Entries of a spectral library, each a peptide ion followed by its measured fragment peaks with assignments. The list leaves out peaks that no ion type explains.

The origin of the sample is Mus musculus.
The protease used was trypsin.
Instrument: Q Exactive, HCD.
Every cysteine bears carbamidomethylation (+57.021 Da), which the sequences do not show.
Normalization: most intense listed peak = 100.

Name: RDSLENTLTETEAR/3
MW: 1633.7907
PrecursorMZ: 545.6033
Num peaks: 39
157.108 6 y1-H2O
158.092 11 y1-NH3
173.091 8 internal-EA-CO
173.128 6 internal-SL-CO
175.118 49 y1
187.143 6 internal-TL-CO
197.128 7 internal-TL-H2O
198.086 8 internal-NT-H2O
201.086 5 internal-EA
201.123 5 internal-SL
203.102 6 internal-TE-CO
213.086 7 internal-TE-H2O
215.138 7 internal-TL
216.097 5 internal-NT
226.081 8 internal-EN-H2O
229.129 4 y2-NH3
231.097 10 internal-TE
244.092 8 internal-EN
246.155 30 y2
272.135 6 b2
359.166 7 b3
375.197 8 y3
399.690 11 b7-H2O(2+)
408.695 9 b7(2+)
444.255 8 a4
472.250 27 b4
476.245 30 y4
573.297 6 a5
587.276 8 y5-H2O
601.293 39 b5
605.287 27 y5
688.325 9 y6-H2O
706.334 100 y6
715.335 36 b6
788.387 26 a7
798.371 24 b7-H2O
801.410 5 y7-H2O
816.382 32 b7
819.418 15 y7
Reliability: 0.99

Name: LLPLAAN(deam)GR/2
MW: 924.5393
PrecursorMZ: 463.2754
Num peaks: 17
70.065 100 immonium P
86.097 75 immonium L/I
112.087 3 immonium R-NH3
175.118 7 y1
183.148 42 internal-LP-CO
199.180 26 a2
211.144 17 internal-LP
227.175 6 b2
232.139 38 y2
282.180 9 internal-PLA
347.166 6 y3
350.191 18 y7(2+)
353.216 3 internal-PLAA
418.202 6 y4
489.239 50 y5
602.323 25 y6
699.376 24 y7
Reliability: 0.99

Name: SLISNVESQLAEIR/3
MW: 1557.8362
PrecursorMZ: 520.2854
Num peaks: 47
157.108 3 y1-H2O
157.133 3 internal-LA-CO
158.092 11 y1-NH3
173.128 100 a2
175.118 50 y1
183.112 3 b2-H2O
185.128 3 internal-LA
186.123 5 internal-NV-CO
199.180 6 internal-LI-CO
201.086 4 internal-AE
201.122 44 b2
202.081 27 internal-SN
214.118 7 internal-NV
215.138 60 internal-EI-CO
216.097 15 internal-SQ
227.174 4 internal-LI
229.117 8 internal-VE
242.149 5 internal-QL
243.134 14 internal-EI
271.176 9 y2-NH3
283.139 4 internal-SNV-H2O
288.202 48 y2
297.155 9 internal-ISN-H2O
301.150 11 internal-SNV
314.170 3 internal-LAE
314.206 8 b3
315.165 7 internal-ISN
343.160 3 internal-NVE
356.208 6 y6-H2O(2+)
383.229 5 b4-H2O
417.243 20 y3
430.192 4 internal-SNVE
471.252 4 y4-NH3
488.281 76 y4
497.269 7 b5-H2O
498.257 4 b5-NH3
515.284 5 b5
596.337 4 b6-H2O
601.365 60 y5
614.349 12 b6
729.423 14 y6
799.425 7 y7-NH3
816.456 45 y7
927.485 9 y8-H2O
945.498 27 y8
1044.567 9 y9
1158.607 4 y10
Reliability: 0.99